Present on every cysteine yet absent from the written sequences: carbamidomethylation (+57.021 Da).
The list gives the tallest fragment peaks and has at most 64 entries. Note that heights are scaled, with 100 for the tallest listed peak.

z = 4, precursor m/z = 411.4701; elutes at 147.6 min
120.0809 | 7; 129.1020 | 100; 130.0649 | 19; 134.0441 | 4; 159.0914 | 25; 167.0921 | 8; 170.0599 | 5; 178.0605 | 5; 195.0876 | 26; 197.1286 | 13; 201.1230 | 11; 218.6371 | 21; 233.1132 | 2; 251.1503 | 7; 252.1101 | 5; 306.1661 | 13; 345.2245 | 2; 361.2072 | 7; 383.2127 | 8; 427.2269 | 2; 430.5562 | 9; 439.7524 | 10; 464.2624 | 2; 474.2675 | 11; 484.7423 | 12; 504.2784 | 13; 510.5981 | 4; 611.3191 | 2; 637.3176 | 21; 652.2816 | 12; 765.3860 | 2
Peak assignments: 134.0441 = y1+ +D; 233.1132 = y2+ +V; 361.2072 = y3+ +K; 637.3176 = y5+ +FE; 383.2127 = y6++ +K; 439.7524 = y7++ +L; 765.3860 = y13++; 510.5981 = y13+++; 464.2624 = b5+; 252.1101 = internal-GHG; 504.2784 = internal-DLKF; 120.0809 = imm(F); 159.0914 = imm(W)
Leading candidate: LGHGVWDLKFEKVD (99%)
PTMs: none; Calculated mass: 1641.8515 Da; Precursor mass error: -0.1 ppm; Bonds covered: 8 of 13; Protein match: tRNA (guanine-N(7)-)-methyltransferase (trmB, Q88CS7); Residues: 227-240; Protein's organism: Pseudomonas putida

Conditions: Sample from Pseudomonas putida KT2440. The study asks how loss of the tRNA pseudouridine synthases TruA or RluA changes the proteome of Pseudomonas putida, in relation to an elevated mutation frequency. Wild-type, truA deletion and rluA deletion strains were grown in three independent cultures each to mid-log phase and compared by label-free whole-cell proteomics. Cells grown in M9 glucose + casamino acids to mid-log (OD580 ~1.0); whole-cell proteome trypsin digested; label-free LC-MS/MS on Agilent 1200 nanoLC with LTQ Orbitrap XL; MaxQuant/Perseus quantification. Digested with trypsin. Mass spectrometer: LTQ Orbitrap XL.